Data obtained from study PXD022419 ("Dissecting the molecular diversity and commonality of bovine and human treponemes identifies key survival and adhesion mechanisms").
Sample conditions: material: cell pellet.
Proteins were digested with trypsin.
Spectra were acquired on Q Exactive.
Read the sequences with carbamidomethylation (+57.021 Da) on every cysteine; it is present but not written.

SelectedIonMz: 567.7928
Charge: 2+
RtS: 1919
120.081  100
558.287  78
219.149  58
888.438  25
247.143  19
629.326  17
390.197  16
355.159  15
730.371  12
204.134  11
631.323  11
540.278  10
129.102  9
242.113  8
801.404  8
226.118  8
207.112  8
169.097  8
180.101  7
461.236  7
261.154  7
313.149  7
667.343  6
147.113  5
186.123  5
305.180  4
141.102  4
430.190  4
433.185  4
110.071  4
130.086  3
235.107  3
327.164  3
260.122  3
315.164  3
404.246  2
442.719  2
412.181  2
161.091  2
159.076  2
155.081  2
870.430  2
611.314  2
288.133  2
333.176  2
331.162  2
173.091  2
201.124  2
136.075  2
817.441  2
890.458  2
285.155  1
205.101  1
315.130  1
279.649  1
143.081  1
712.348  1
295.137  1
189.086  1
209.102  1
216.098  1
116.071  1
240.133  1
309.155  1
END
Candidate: VFSATAPAGEGK
Estimated confidence: almost certain
Share of listed intensity explained: 85%; Backbone bonds with an ion: 10 of 11; From protein: Peptidase M16C associated domain-containing protein (HMPREF9195_02076, A0AA87TE74)
Interpreted peaks:
mz,ion
120.081,Imm-F
129.102,y1-H2O
130.086,y1-NH3
141.102,int(AP-CO)
147.113,y1
155.081,int(AT-H2O)
159.076,int(SA)
169.097,int(AP)
173.091,int(AT)
186.123,y2-H2O
204.134,y2
207.112,int(FS-CO)
219.149,a2
226.118,int(PAG)
235.107,int(FS)
240.133,int(APA)
242.113,int(SAT-H2O)
247.143,b2
260.122,int(SAT)
279.649,y6(2+)
315.130,int(AGEG)
315.164,y7(2+)
331.162,int(SATA)
333.176,y3
355.159,int(PAGE)
390.197,y4
412.181,int(PAGEG)
461.236,y5
540.278,y6-H2O
558.287,y6
611.314,y7-H2O
629.326,y7
730.371,y8
801.404,y9
870.430,y10-H2O
888.438,y10